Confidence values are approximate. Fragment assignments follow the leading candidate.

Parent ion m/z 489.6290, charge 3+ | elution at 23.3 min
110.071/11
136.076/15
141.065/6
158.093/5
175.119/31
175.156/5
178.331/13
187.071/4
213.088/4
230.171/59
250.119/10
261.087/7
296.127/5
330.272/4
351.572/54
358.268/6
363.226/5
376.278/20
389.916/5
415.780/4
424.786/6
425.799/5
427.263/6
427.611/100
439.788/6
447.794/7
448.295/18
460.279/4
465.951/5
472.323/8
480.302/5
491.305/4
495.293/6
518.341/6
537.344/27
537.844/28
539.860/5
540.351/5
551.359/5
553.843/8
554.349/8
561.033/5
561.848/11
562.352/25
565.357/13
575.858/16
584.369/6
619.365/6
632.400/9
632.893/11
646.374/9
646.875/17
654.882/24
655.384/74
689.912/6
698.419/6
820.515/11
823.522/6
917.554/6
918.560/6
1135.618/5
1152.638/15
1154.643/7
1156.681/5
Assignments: 136.08 immonium Y, 158.09 y1-NH3, 175.12 y1, 187.07 b2, 230.17 tag ion, 389.92 y5(3+), 427.61 y6(3+), 465.95 y7(3+), 518.34 y4-NH3(2+), 565.36 b6(2+), 575.86 y5-NH3(2+), 584.37 y5(2+), 632.40 y6-NH3(2+), 646.88 b7(2+), 689.91 y7-NH3(2+), 698.42 y7(2+)
Peptide: ADIDK[TMT6plex]K[TMT6plex]YR - 95%
Modifications: a TMT 6/10/11-plex tag on K5 and a TMT 6/10/11-plex tag on K6; Calculated monoisotopic mass: 1465.8659 Da; Error: -0.5 ppm; Intensity explained: 36%; Bond coverage: 5 of 7; Species: Homo sapiens; Neutral mass: 1465.865 Da; Order not fixed by the main ion series: D4-K6

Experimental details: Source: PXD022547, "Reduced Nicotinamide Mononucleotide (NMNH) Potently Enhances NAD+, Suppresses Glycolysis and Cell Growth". Organism(s): Homo sapiens. Recorded for this sample: material: cultured cells. The peptides come from proteins digested with trypsin. The mass spectrometer used was Orbitrap Fusion Lumos, with HCD as the fragmentation method.